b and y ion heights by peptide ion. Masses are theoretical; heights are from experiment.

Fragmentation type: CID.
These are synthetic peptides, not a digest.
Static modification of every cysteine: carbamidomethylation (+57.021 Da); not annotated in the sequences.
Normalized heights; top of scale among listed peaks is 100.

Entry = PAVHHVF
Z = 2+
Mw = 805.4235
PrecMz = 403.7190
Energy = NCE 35
No.	m/z	Abundance	ion
1	321.180	100	b6++
2	542.283	33	b5
3	271.645	29	b5++
4	638.341	16	y5
5	265.155	13	y2
6	166.086	12	y1
7	169.097	11	b2
8	641.352	11	b6
9	539.273	9	y4
10	709.378	8	y6
11	268.166	4	b3
12	355.193	3	y6++

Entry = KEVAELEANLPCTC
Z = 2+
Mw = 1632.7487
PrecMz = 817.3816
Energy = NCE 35
No.	m/z	Abundance	ion
1	1097.584	100	b10
2	537.180	93	y4
3	799.420	19	b7
4	650.264	18	y5
5	984.500	16	b9
6	670.377	12	b6
7	835.344	11	y7
8	870.457	11	b8
9	964.386	10	y8
10	764.307	8	y6
11	1077.470	7	y9
12	557.293	6	b5
13	1354.667	5	b12
14	428.250	4	b4
15	728.361	4	b13++
16	258.145	3	b2
17	280.096	3	y2
18	440.127	3	y3
19	1194.636	3	b11
20	1277.550	3	y11
21	1455.715	3	b13
22	357.213	2	b3
23	1206.513	2	y10

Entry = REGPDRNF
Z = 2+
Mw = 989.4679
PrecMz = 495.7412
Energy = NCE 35
No.	m/z	Abundance	ion
1	413.202	100	b7++
2	555.252	61	b5
3	436.230	53	y3
4	356.180	24	b6++
5	705.331	22	y6
6	286.151	12	b2
7	834.374	7	y7
8	324.659	5	y5++
9	343.172	5	b3
10	648.310	5	y5
11	417.691	3	y7++
12	440.225	3	b4
13	166.086	2	y1

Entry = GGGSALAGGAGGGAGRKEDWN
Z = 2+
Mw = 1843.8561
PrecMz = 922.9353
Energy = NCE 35
No.	m/z	Abundance	ion
1	763.869	100	b19++
2	856.909	26	b20++
3	1331.609	21	y14
4	865.914	16	y19++
5	706.355	14	b18++
6	1146.529	14	y11
7	1402.646	12	y15
8	758.369	10	y16++
9	1154.566	9	b16
10	701.827	7	y15++
11	1274.587	7	y13
12	904.427	6	y7
13	1089.507	6	y10
14	514.262	5	b7
15	1217.566	5	y12
16	1282.661	5	b17
17	691.305	4	y5
18	847.406	4	y6
19	870.406	4	b13
20	1526.731	4	b19
21	443.225	3	b6
22	699.342	3	b10
23	756.363	3	b11
24	793.887	3	y17++
25	813.385	3	b12
26	1032.486	3	y9
27	1515.730	3	y16
28	330.141	2	b5
29	666.308	2	y14++
30	941.444	2	b14
31	628.305	1	b9
32	641.834	1	b17++
33	837.403	1	y18++
34	975.464	1	y8

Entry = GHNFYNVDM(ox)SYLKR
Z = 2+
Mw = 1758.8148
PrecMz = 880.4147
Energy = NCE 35
No.	m/z	Abundance	ion
1	729.311	100	b12++
2	783.375	71	y12++
3	813.429	61	y6
4	947.401	54	b8
5	1141.567	46	y9
6	928.456	39	y7
7	1304.630	39	y10
8	832.374	32	b7
9	619.262	29	b5
10	1451.699	21	y11
11	666.393	18	y5
12	733.305	18	b6
13	1027.524	18	y8
14	1565.742	18	y12
15	456.199	14	b4
16	309.131	11	b3
17	1585.710	11	b13
18	416.298	7	y3
19	579.361	7	y4
20	591.238	7	b10++
21	1457.615	7	b12
22	726.353	4	y11++
23	851.904	4	y13++
24	1094.436	4	b9
25	1344.531	4	b11

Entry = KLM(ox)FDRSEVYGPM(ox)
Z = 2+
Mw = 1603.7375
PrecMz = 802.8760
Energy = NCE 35
No.	m/z	Abundance	ion
1	738.828	100	y12++
2	1122.561	100	b9
3	1285.625	87	b10
4	483.191	60	y4
5	320.127	53	y3
6	1342.646	53	b11
7	263.106	40	y2
8	720.353	40	b12++
9	954.435	40	y8
10	643.316	27	b10++
11	1023.493	27	b8
12	651.317	20	b5
13	671.827	20	b11++
14	582.259	13	y5
15	1216.530	13	y10
16	1363.566	13	y11
17	711.302	7	y6
18	1476.650	7	y12

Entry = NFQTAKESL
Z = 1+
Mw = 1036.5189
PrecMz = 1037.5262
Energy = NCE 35
No.	m/z	Abundance	ion
1	906.432	100	b8
2	819.400	30	b7
3	476.271	5	y4
4	562.262	5	b5
5	648.356	4	y6
6	491.225	3	b4
7	547.309	3	y5
8	776.415	3	y7
9	390.177	2	b3
10	690.357	2	b6
11	923.483	2	y8

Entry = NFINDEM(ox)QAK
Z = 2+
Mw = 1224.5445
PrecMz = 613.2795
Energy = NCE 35
No.	m/z	Abundance	ion
1	851.356	100	y7
2	964.440	78	y8
3	375.203	45	b3
4	604.273	28	b5
5	262.119	24	b2
6	737.313	19	y6
7	482.724	12	y8++
8	493.244	9	y4
9	622.286	9	y5
10	556.258	8	y9++
11	1079.446	6	b9
12	489.246	5	b4
13	218.150	3	y2
14	346.208	3	y3
15	733.315	2	b6
16	880.351	2	b7
17	1008.409	2	b8

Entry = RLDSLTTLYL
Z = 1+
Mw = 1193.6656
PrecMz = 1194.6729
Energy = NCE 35
No.	m/z	Abundance	ion
1	1063.578	100	b9
2	385.219	99	b3
3	900.515	42	b8
4	787.431	15	b7
5	472.251	12	b4
6	585.336	10	b5
7	686.383	10	b6

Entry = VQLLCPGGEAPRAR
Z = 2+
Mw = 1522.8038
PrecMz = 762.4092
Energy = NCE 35
No.	m/z	Abundance	ion
1	910.485	100	y9
2	570.347	94	y5
3	341.218	57	b3
4	648.846	47	y12++
5	1070.516	35	y10
6	535.762	33	y10++
7	455.746	31	y9++
8	1349.699	28	b13
9	228.134	25	b2
10	499.310	24	y4
11	954.471	21	b9
12	592.304	18	y11++
13	614.333	17	b5
14	712.875	15	y13++
15	1183.600	14	y11
16	454.302	11	b4
17	1278.662	11	b12
18	699.390	10	y6
19	813.433	10	y8
20	1296.684	10	y12
21	407.220	8	y8++
22	246.156	7	y2
23	402.257	7	y3
24	639.835	7	b12++
25	1025.508	7	b10
26	675.353	4	b13++
27	711.386	4	b6
28	756.411	4	y7
29	378.709	1	y7++
30	825.429	1	b8

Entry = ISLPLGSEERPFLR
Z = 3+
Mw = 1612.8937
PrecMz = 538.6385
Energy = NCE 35
No.	m/z	Abundance	ion
1	650.854	100	y11++
2	707.396	22	y12++
3	750.912	14	y13++
4	545.786	4	y9++
5	201.123	3	b2
6	602.328	2	y10++
7	314.207	1	b3

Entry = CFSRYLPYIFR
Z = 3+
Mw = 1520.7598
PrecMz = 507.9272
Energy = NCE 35
No.	m/z	Abundance	ion
1	695.388	100	y5
2	414.197	73	b6++
3	348.197	59	y5++
4	827.387	26	b6
5	435.271	14	y3
6	462.723	13	b7++
7	598.335	12	y4
8	607.838	12	y9++
9	714.303	11	b5
10	357.655	8	b5++
11	404.739	7	y6++
12	322.187	5	y2
13	486.271	4	y7++
14	544.255	3	b8++
15	551.240	3	b4
16	681.372	3	y10++
17	175.119	2	y1
18	308.106	2	b2
19	395.138	2	b3
20	600.797	2	b9++
21	276.123	1	b4++
22	674.331	1	b10++